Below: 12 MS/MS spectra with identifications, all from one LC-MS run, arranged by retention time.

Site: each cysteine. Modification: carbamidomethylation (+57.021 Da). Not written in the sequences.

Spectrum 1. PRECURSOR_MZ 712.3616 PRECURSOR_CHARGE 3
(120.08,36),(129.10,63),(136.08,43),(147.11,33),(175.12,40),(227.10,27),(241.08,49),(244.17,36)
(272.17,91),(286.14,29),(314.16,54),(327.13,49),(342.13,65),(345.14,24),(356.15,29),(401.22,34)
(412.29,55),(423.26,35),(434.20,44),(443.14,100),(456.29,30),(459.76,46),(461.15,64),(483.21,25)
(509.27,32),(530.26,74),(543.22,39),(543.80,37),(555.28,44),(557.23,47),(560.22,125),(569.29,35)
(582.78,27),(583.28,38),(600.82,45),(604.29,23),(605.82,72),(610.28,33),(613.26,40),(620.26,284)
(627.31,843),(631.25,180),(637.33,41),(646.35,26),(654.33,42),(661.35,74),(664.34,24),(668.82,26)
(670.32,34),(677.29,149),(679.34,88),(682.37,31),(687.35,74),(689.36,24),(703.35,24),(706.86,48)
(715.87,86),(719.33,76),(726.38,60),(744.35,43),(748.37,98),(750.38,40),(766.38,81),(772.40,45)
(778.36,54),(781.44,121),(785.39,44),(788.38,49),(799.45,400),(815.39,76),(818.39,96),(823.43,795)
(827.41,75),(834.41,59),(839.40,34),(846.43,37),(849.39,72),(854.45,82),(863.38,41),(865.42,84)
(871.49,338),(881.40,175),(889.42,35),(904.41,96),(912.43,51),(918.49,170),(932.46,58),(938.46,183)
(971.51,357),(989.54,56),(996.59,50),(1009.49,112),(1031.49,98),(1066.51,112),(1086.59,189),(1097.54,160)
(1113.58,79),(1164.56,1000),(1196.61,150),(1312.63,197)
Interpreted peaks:
120.08: F immonium
129.10: y(1)-H2O
136.08: Y immonium
147.11: y(1)
327.13: b(3)-NH3
423.26: y(3)
459.76: y(8)^2
543.80: y(10)^2
600.82: y(11)^2
668.82: b(12)-H2O^2
687.35: b(6)-H2O
706.86: y(13)-H2O^2
715.87: y(13)^2
772.40: y(14)^2
781.44: y(7)
938.46: b(17)^2
989.54: y(9)
1031.49: b(9)-H2O
1086.59: y(10)
1312.63: y(12)-NH3
Interpretation: QNTFTLTENPAHASTVYLK
Match probability: 90%
Backbone bonds with an ion: 10 of 18
Taxon: Toxoplasma gondii

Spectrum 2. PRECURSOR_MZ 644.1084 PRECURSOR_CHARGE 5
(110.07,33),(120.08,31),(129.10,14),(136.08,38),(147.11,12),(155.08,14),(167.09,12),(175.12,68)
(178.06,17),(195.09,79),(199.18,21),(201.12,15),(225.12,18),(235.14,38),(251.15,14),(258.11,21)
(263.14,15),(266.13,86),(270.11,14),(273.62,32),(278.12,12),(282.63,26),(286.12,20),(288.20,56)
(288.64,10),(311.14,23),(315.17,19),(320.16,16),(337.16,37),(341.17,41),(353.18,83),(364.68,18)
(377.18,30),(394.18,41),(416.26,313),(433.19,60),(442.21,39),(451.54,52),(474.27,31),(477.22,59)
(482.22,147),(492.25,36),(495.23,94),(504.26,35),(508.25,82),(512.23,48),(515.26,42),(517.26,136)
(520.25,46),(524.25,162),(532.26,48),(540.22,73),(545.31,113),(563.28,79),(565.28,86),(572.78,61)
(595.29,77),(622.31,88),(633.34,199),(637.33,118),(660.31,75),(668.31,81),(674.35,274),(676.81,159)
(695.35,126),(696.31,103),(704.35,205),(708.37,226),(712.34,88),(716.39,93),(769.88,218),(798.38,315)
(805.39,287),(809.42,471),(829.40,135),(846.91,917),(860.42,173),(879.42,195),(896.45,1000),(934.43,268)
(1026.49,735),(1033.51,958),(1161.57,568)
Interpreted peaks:
110.07: H immonium
120.08: F immonium
155.08: internal GP
167.09: a(2)
175.12: y(1)
195.09: b(2)
251.15: internal HL
266.13: b(3)
270.11: internal PGD
282.63: b(7)-H2O^2
286.12: internal PGM
311.14: b(8)-H2O^2
337.16: b(4)
377.18: y(3)
394.18: b(5)
433.19: internal PGMF
451.54: b(15)^3
477.22: b(6)-H2O
495.23: b(6)
517.26: y(9)^2
520.25: internal PGDHL
524.25: y(4)
532.26: internal PGMFV
572.78: y(10)-NH3^2
622.31: y(17)^3
637.33: y(5)
668.31: a(9)
676.81: b(15)^2
695.35: y(12)-H2O^2
696.31: b(9)
704.35: y(12)^2
708.37: y(6)
769.88: y(13)^2
798.38: y(14)^2
809.42: y(7)
846.91: y(15)^2
879.42: y(8)-NH3
896.45: y(8)
1033.51: y(9)
1161.57: y(10)
Interpretation: GHAAGTSGGPGDHLHATPGMFVQHSTAIFSDR
Match probability: 99%
Backbone bonds with an ion: 20 of 31

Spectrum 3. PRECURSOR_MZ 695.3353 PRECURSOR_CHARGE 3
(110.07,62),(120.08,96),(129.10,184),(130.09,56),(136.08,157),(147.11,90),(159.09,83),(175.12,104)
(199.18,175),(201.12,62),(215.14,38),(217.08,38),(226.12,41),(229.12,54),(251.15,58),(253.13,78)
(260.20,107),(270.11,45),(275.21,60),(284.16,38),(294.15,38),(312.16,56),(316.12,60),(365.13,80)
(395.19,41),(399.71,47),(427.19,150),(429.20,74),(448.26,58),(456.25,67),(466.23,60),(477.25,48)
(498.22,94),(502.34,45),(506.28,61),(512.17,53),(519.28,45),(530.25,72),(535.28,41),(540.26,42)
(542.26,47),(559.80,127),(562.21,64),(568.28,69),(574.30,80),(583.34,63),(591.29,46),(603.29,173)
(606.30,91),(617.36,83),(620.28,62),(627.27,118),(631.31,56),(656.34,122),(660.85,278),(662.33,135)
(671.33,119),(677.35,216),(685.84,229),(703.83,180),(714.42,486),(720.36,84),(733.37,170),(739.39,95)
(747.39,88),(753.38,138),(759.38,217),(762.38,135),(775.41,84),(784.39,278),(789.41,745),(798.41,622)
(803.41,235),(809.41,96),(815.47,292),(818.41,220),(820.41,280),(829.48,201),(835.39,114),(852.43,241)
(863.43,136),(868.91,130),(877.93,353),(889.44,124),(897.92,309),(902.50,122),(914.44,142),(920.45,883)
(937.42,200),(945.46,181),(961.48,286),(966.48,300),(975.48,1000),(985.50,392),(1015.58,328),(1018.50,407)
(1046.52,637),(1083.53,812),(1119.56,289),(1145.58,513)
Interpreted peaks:
129.10: y(1)-H2O
130.09: y(1)-NH3
136.08: Y immonium
147.11: y(1)
217.08: b(2)
275.21: y(2)
312.16: b(3)-H2O
316.12: internal DAE
427.19: b(4)-H2O
429.20: internal LDAE
498.22: b(5)-H2O
502.34: y(4)
542.26: y(9)^2
606.30: y(10)^2
617.36: y(5)
627.27: b(6)-H2O
720.36: y(12)^2
789.41: y(7)
820.41: y(14)^2
868.91: y(15)-H2O^2
877.93: y(15)^2
920.45: y(8)
1083.53: y(9)
Interpretation: ESLDAELDKYMGDDNIKK
Match probability: 99%
Backbone bonds with an ion: 12 of 17
Taxon: Toxoplasma gondii

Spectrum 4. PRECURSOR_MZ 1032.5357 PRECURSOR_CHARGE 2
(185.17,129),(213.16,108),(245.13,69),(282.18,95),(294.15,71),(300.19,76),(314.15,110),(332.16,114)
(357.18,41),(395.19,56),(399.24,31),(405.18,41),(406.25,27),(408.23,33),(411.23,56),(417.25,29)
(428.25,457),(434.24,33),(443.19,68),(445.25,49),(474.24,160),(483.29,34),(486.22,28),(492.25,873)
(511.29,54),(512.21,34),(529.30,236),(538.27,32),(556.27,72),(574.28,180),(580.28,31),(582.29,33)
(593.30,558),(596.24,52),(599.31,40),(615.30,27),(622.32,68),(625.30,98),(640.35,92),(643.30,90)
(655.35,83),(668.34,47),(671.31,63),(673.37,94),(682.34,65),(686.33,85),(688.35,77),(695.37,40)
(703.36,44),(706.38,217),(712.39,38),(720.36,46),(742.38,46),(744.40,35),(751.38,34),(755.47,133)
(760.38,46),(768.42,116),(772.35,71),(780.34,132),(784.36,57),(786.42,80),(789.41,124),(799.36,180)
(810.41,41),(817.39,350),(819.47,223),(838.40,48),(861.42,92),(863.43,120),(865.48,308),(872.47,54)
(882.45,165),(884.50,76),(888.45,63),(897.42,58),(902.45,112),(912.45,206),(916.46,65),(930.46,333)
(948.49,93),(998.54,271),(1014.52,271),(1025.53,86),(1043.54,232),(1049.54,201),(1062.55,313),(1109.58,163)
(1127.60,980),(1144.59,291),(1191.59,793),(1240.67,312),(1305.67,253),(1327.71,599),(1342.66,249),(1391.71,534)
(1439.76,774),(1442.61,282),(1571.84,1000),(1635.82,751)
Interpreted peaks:
185.17: a(2)
213.16: b(2)
282.18: b(3)-H2O
294.15: y(2)
300.19: b(3)
314.15: internal PFS-H2O
332.16: internal PFS
357.18: internal IEN
395.19: y(3)
411.23: b(4)-H2O
428.25: y(4)-CH4SO
445.25: internal PFSI
474.24: y(4)-H2O
486.22: internal IENE
492.25: y(4)
529.30: y(5)-CH4SO
574.28: internal PFSIE
593.30: y(5)
655.35: b(6)-H2O
706.38: y(6)
742.38: b(7)-H2O
755.47: y(7)-CH4SO
819.47: y(7)
1062.55: y(9)
1127.60: y(10)-CH4SO
1191.59: y(10)
1327.71: y(12)-CH4SO
1391.71: y(12)
1571.84: y(14)-CH4SO
1635.82: y(14)
Interpretation: LVSEPFSIENELLTPTM(ox)K
Match probability: 99%
Backbone bonds with an ion: 12 of 17
Taxon: Toxoplasma gondii

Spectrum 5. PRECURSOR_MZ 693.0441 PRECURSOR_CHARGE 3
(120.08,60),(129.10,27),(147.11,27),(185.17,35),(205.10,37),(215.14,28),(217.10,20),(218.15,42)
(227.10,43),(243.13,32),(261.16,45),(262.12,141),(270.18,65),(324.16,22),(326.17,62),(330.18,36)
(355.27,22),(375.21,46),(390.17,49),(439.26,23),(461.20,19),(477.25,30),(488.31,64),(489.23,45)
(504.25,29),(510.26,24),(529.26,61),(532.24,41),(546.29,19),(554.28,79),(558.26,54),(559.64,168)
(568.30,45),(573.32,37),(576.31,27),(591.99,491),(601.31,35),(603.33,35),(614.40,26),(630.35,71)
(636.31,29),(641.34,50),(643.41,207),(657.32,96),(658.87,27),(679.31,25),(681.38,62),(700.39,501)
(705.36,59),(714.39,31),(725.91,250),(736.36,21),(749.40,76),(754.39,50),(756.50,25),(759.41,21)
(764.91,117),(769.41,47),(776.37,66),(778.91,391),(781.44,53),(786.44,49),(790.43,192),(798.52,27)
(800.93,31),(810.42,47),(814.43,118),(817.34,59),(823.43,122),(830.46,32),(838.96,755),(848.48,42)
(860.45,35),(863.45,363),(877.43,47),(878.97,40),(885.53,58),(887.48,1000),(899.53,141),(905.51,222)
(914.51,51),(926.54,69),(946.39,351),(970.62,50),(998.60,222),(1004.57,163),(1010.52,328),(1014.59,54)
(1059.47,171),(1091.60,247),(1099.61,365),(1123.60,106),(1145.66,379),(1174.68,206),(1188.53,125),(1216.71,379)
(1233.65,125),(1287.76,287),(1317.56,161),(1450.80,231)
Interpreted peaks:
120.08: F immonium
129.10: y(1)-H2O
147.11: y(1)
205.10: b(2)
218.15: y(2)
324.16: internal PPE
390.17: internal PEY
461.20: internal PEYA
532.24: internal PEYAA
558.26: internal PPEYA
591.99: y(16)^3
630.35: y(6)
679.31: internal PEYAAF
725.91: y(13)^2
786.44: y(7)
790.43: y(14)^2
838.96: y(15)^2
878.97: y(16)-NH3^2
887.48: y(16)^2
899.53: y(8)
998.60: y(9)
1145.66: y(10)
1216.71: y(11)
1287.76: y(12)
1450.80: y(13)
Interpretation: FGVPPEYAAFVLRPVSEAK
Match probability: 99%
Backbone bonds with an ion: 14 of 18
Taxon: Toxoplasma gondii
Further peaks fit a co-eluting peptide: KGDEVQCEIEELGVIINK, charge 3, m/z 691.69; its peaks: y(2) 261.16, b(5) 529.26, y(6) 643.41, b(6) 657.32, y(7) 756.50, b(8) 946.39, y(9) 1014.59

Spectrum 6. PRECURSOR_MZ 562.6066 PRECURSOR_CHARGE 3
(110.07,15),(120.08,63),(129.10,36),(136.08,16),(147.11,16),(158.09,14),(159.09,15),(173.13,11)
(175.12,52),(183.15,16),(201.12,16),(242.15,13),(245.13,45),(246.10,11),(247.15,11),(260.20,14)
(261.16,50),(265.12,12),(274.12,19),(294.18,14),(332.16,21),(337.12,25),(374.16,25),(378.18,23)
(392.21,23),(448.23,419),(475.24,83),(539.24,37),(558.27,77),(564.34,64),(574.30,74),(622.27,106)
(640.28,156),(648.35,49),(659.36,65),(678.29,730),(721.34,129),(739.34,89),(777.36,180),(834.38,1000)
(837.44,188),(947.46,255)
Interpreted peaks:
120.08: F immonium
158.09: y(1)-NH3
159.09: W immonium
173.13: internal TV-CO
175.12: y(1)
201.12: internal TV
245.13: y(2)-NH3
274.12: internal WS
374.16: b(3)-H2O
448.23: y(3)
475.24: b(4)-CH4SO
539.24: b(4)
574.30: y(10)^2
622.27: b(5)-H2O
640.28: b(5)
678.29: y(5)
721.34: b(6)-H2O
739.34: b(6)
777.36: y(6)
834.38: y(7)
947.46: y(8)
Interpretation: M(ox)PFFTVLGVDDWSR
Match probability: 99%
Backbone bonds with an ion: 8 of 13
Taxon: Toxoplasma gondii

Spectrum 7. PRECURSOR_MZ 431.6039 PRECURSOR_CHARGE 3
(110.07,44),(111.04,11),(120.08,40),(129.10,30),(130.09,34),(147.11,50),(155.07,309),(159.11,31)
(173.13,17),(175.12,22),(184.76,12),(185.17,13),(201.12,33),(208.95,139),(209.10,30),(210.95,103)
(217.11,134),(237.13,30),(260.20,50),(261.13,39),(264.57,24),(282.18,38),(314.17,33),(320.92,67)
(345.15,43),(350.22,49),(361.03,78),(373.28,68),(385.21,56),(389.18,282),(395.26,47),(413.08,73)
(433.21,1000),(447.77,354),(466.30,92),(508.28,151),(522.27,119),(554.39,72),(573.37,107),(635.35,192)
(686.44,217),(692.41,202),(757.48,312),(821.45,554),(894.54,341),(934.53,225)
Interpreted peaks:
110.07: H immonium
129.10: y(1)-H2O
130.09: y(1)-NH3
147.11: y(1)
159.11: a(2)
260.20: y(2)
282.18: b(3)-H2O
314.17: internal IAE
350.22: internal LVH
373.28: y(3)
385.21: internal AIAE
447.77: y(8)^2
573.37: y(5)
686.44: y(6)
757.48: y(7)
894.54: y(8)
Interpretation: VSLVHAIAELIK
Match probability: 99%
Backbone bonds with an ion: 7 of 11

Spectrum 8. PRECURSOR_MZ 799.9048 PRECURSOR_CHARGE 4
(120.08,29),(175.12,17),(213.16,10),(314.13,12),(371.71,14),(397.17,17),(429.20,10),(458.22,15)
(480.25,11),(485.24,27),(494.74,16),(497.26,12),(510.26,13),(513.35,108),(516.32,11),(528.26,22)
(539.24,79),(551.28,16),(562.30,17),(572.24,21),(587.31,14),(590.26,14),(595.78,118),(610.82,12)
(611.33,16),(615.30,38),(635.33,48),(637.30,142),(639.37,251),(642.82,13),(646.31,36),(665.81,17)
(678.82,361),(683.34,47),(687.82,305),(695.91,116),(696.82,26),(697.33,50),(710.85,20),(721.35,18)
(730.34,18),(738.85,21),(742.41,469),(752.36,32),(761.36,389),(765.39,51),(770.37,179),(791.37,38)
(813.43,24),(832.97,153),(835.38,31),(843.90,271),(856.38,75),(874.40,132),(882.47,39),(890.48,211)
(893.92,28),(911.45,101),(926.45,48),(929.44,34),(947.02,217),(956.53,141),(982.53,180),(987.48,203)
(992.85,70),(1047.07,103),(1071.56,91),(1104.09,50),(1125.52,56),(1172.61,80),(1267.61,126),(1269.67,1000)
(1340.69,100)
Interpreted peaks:
120.08: F immonium
175.12: y(1)
314.13: internal PTD
371.71: y(6)^2
516.32: y(4)
539.24: b(11)^2
595.78: b(12)^2
635.33: y(11)^2
637.30: b(13)-H2O^2
646.31: b(13)^2
687.82: b(14)-H2O^2
696.82: b(14)^2
742.41: y(6)
761.36: b(15)-H2O^2
770.37: b(15)^2
835.38: b(16)-NH3^2
843.90: b(16)^2
956.53: y(8)
1071.56: y(9)
1172.61: y(10)
1267.61: b(25)-H2O^2
1269.67: y(11)
1340.69: y(12)
Interpretation: GGTHNAHTTAELTTFFVAAPTDTLPELLDR
Match probability: 90%
Backbone bonds with an ion: 14 of 29

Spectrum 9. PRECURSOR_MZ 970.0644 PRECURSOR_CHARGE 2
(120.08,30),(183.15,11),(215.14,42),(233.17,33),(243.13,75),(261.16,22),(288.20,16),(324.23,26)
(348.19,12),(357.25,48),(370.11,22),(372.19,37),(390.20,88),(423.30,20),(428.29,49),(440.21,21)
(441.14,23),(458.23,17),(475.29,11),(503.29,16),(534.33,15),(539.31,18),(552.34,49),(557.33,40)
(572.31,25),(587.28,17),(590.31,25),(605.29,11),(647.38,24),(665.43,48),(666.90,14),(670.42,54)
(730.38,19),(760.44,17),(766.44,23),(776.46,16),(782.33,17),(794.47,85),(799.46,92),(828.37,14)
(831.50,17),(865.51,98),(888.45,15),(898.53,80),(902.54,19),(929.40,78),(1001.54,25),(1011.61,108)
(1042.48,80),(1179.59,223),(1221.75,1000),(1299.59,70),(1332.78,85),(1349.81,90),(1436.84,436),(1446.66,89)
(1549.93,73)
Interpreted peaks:
120.08: F immonium
215.14: a(2)
233.17: internal IF-CO
243.13: b(2)
261.16: internal IF
324.23: internal PIL
348.19: internal FIS
357.25: y(3)
372.19: b(3)-H2O
390.20: b(3)
423.30: internal PILV
428.29: y(4)
503.29: b(4)
539.31: y(5)-H2O
552.34: internal PILVE
557.33: y(5)
572.31: b(5)-H2O
665.43: internal PILVEL
666.90: y(12)-NH3^2
670.42: y(6)
799.46: y(7)
898.53: y(8)
1011.61: y(9)
1221.75: y(11)
1332.78: y(12)-NH3
1349.81: y(12)
1436.84: y(13)
1549.93: y(14)
Interpretation: EIFISQPILVELEAPIK
Match probability: 99%
Backbone bonds with an ion: 12 of 16
Taxon: Toxoplasma gondii

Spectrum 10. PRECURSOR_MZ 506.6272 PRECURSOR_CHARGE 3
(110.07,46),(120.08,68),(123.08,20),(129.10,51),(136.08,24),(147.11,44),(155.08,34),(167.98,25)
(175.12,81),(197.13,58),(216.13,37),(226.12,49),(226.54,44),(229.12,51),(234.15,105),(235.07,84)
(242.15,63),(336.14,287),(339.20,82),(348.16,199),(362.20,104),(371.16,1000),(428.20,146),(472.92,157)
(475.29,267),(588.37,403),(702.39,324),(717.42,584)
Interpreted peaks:
129.10: y(1)-H2O
147.11: y(1)
216.13: y(2)-H2O
229.12: internal VE
234.15: y(2)
235.07: b(2)
242.15: internal LQ
348.16: b(3)
362.20: y(3)
475.29: y(4)
588.37: y(5)
702.39: b(6)
717.42: y(6)
Interpretation: M(ox)SLLQLVEILQSK
Match probability: 99%
Backbone bonds with an ion: 9 of 12
Taxon: Homo sapiens

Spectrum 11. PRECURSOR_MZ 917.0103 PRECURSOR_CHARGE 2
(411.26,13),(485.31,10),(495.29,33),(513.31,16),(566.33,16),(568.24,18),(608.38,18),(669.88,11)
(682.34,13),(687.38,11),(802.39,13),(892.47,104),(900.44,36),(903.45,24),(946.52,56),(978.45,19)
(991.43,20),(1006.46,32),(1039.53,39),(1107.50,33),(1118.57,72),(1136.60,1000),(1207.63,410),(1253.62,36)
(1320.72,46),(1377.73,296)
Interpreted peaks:
485.31: a(6)
495.29: b(6)-H2O
513.31: b(6)
608.38: b(7)-H2O
682.34: y(5)
892.47: y(7)
1039.53: y(8)
1118.57: y(9)-H2O
1136.60: y(9)
1207.63: y(10)
1320.72: y(11)
1377.73: y(12)
Interpretation: LATGLGLAPFPLLFCSR
Match probability: 90%
Backbone bonds with an ion: 7 of 16

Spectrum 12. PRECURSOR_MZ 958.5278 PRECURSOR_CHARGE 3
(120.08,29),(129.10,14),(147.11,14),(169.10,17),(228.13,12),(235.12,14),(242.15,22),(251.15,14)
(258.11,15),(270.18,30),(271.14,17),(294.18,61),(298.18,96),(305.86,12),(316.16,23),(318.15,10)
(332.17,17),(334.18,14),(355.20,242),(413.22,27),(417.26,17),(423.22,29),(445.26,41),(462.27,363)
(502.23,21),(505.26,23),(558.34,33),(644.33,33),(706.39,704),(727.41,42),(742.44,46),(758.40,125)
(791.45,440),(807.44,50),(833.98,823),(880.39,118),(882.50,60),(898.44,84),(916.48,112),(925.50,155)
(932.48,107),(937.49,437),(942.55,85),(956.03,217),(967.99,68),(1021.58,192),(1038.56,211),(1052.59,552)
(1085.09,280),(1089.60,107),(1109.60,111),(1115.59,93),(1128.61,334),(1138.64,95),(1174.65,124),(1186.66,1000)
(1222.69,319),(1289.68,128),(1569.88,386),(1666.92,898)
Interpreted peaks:
120.08: F immonium
129.10: y(1)-H2O
147.11: y(1)
242.15: internal AIG
270.18: a(3)
294.18: y(2)
298.18: b(3)
316.16: internal FPA
318.15: internal IGM(ox)
332.17: internal PPH
355.20: b(4)
413.22: internal PFPA
423.22: internal PPLD
445.26: internal PPHI
462.27: y(4)
502.23: b(5)
706.39: y(6)
956.03: y(17)-NH3^2
1089.60: y(19)^2
1128.61: y(10)
1186.66: y(21)^2
Interpretation: (ac)-AAIGM(ox)PPHILALFQARPPLDPFPAFK
Match probability: 90%
Backbone bonds with an ion: 9 of 25
Taxon: Toxoplasma gondii

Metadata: The study's record names Homo sapiens and Toxoplasma gondii RH. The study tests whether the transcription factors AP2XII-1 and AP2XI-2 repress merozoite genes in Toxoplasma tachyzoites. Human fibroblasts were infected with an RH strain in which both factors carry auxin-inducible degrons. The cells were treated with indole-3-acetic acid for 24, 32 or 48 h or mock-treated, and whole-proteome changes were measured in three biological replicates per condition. Sample details: strain: RH AP2XII-1 mAID / AP2XI-2 mAID; material: infected human foreskin fibroblast cells; genotype: AP2XII-1 and AP2XI-2 conditional double knockdown (auxin-inducible degron); treatment: indole-3-acetic acid (AP2 depletion); time: 48 h; medium: DMEM with 10% fetal bovine serum. Digestion was done with trypsin. Instrument for these spectra: Q Exactive HF.